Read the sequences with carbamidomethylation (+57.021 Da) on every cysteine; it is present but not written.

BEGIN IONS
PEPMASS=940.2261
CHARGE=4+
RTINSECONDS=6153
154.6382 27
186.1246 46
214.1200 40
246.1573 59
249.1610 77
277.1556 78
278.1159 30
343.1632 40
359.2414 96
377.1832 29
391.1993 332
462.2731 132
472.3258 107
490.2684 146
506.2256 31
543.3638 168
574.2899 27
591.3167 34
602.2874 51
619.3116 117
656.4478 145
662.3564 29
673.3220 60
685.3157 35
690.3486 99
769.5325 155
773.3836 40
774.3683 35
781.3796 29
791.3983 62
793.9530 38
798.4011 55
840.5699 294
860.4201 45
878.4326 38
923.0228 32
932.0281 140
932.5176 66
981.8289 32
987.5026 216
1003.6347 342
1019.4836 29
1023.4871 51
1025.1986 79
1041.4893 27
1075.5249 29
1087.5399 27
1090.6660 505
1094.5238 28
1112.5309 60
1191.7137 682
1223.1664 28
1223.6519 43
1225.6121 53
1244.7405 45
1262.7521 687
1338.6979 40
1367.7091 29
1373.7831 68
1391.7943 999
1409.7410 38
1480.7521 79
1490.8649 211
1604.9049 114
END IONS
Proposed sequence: no reliable match
Measured neutral mass: 3756.875 Da

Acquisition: Proteolysis was carried out with trypsin. Instrument = Orbitrap Fusion Lumos; fragmentation = HCD.